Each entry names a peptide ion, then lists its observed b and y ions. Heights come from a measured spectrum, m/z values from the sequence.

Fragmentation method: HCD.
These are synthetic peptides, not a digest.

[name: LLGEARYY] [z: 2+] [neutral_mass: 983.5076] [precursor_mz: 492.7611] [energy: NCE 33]
   Product m/z      Intensity            Ion
--------------------------------------------
       182.081           10.0             y1
       227.175            9.0             b2
       284.197            2.0             b3
       345.145            2.0             y2
       501.246            2.0             y3
       572.283           22.0             y4
       701.325            6.0             y5
       758.347          100.0             y6
       871.431           23.0             y7

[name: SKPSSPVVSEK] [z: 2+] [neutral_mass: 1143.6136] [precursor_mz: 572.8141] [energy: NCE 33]
   Product m/z      Intensity            Ion
--------------------------------------------
       147.113            2.0             y1
       216.134           34.0             b2
       363.187            5.0             y3
       462.256            5.0             y4
       465.251           52.0           y9²⁺
       529.298            3.0          y10²⁺
       658.377           12.0             y6
       745.409           10.0             y7
       832.441           13.0             y8
       869.473            1.0             b9
       929.494          100.0             y9

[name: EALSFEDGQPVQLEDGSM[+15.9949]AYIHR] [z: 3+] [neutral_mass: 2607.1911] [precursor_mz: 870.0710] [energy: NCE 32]
   Product m/z      Intensity            Ion
--------------------------------------------
       175.119           32.0             y1
       201.087          100.0             b2
       312.178           48.0             y2
       314.171           19.0             b3
       330.185            7.0           y5²⁺
       401.203           10.0             b4
       425.262           34.0             y3
       447.219            3.0           y7²⁺
       475.729            4.0           y8²⁺
       533.243            5.0           y9²⁺
       548.271            3.0             b5
       588.325           21.0             y4
       597.764            2.0          y10²⁺
       654.306            7.0          y11²⁺
       659.362           18.0             y5
       718.335           12.0          y12²⁺
       767.870            3.0          y13²⁺
       806.398            9.0             y6
       816.396           95.0          y14²⁺
       880.425            3.0          y15²⁺
       893.430            7.0             y7
       908.936           11.0          y16²⁺
       950.451           38.0             y8
       966.449           11.0          y17²⁺
       977.421            8.0             b9
      1030.971            9.0          y18²⁺
      1065.478           37.0             y9
      1104.505            8.0          y19²⁺
      1148.021            8.0          y20²⁺
      1194.521           43.0            y10
      1307.605           34.0            y11
      1435.663           23.0            y12
      1534.732            3.0            y13
      1631.785           27.0            y14

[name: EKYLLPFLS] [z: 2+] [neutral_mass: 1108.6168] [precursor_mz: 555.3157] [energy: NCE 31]
   Product m/z      Intensity            Ion
--------------------------------------------
       106.050           28.0             y1
       219.134           76.0             y2
       258.145           17.0             b2
       366.202            8.0             y3
       372.718           26.0           b6²⁺
       421.208           11.0             b3
       446.252           11.0           b7²⁺
       463.255           97.0             y4
       534.292           21.0             b4
       576.339           23.0             y5
       647.376           38.0             b5
       744.429           10.0             b6
       891.497          100.0             b7
      1004.582            9.0             b8

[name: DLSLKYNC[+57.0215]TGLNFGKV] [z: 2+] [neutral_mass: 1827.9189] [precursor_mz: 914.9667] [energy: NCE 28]
   Product m/z      Intensity            Ion
--------------------------------------------
       229.118           38.2             b2
       246.181           40.8             y2
       303.203           69.7             y3
       316.150          100.0             b3
       429.234           22.4             b4
       450.271           56.6             y4
       557.329           14.5             b5
       564.314           56.6             y5
       576.771            3.9          b10²⁺
       677.398           10.5             y6
       690.335            9.2          b12²⁺
       700.853           68.4          y12²⁺
       720.393           51.3             b6
       734.420           27.6             y7
       757.395           47.4          y13²⁺
       763.869           19.7          b13²⁺
       800.911           89.5          y14²⁺
       834.436           26.3             b7
       835.467           30.3             y8
       856.427           11.8          b15²⁺
       857.453           81.6          y15²⁺
       994.466           13.2             b8
       995.498           32.9             y9
      1095.514           11.8             b9
      1109.541           68.4            y10
      1152.535           11.8            b10
      1265.620           18.4            b11
      1272.604           98.7            y11
      1379.662           21.1            b12
      1400.699           30.3            y12
      1526.731            6.6            b13

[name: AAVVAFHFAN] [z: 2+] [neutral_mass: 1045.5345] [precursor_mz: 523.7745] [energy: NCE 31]
   Product m/z      Intensity            Ion
--------------------------------------------
       133.061           23.0             y1
       143.081           65.0             b2
       242.150          100.0             b3
       341.218           13.0             b4
       488.225           40.0             y4
       635.294           29.0             y5
       706.331           74.0             y6
       805.399           77.0             y7
       904.468           13.0             y8